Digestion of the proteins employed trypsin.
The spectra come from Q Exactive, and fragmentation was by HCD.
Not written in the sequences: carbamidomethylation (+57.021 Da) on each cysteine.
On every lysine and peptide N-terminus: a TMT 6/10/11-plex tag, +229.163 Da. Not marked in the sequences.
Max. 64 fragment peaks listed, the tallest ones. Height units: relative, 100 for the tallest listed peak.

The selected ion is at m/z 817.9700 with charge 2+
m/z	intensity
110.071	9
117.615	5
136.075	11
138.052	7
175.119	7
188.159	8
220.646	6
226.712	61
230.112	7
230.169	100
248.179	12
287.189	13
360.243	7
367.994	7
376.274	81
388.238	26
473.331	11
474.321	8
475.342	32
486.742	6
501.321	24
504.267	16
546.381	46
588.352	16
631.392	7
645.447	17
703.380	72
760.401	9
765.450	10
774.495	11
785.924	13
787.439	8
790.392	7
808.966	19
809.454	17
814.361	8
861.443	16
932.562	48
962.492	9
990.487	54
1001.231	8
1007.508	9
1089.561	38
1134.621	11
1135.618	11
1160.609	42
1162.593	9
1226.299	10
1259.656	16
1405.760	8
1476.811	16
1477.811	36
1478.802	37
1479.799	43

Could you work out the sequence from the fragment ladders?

At charge 2+, a precursor m/z of 817.9700 gives a neutral mass of 1633.925 Da.

y ladder from the C-terminus, baseline water + proton = 19.018:
y1 376.274: +357.256 = K(+229.16)
y2 475.342: +99.068 = V
y3 546.381: +71.039 = A
y4 645.447: +99.066 = V
y5 774.495: +129.048 = E
y7 932.562: +158.067 = a gap, perhaps A + S, or G + T
y9 1134.621: +202.059 = a gap, perhaps A + M, or D + S
The last y ion falls 500.31 short of MH+, which corresponds to a gap, not read here

b ions read from the N-terminal end; the starting point is a proton (1.007):
b1 287.189: +286.182 = G with the terminal +229.16
b2 388.238: +101.049 = T
b3 501.321: +113.083 = L/I
b4 588.352: +87.031 = S
b5 703.380: +115.028 = D
b6 760.401: +57.021 = G
b7 861.443: +101.042 = T
b8 990.487: +129.044 = E
b9 1089.561: +99.074 = V
b10 1160.609: +71.048 = A
End of the b ladder to MH+ - H2O: 456.31 = a gap, perhaps K(+229.16) + V

The peptide in the match is GTLSDGTEVAVK, at 1633.929 Da by calculation. Note that the steps do not separate L from I.

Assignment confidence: 99%
Interpreted peaks:
ion	m/z
tag ion	230.169
b1	287.189
a2	360.243
y1	376.274
b2	388.238
a3	473.331
y2	475.342
b3	501.321
y3	546.381
b4	588.352
y4	645.447
b5	703.380
b6	760.401
y5	774.495
prec-H2O(2+)	808.966
prec-NH3(2+)	809.454
b7	861.443
y7	932.562
a8	962.492
b8	990.487
b9	1089.561
y9	1134.621
y9 isotope	1135.618
b10	1160.609
b11	1259.656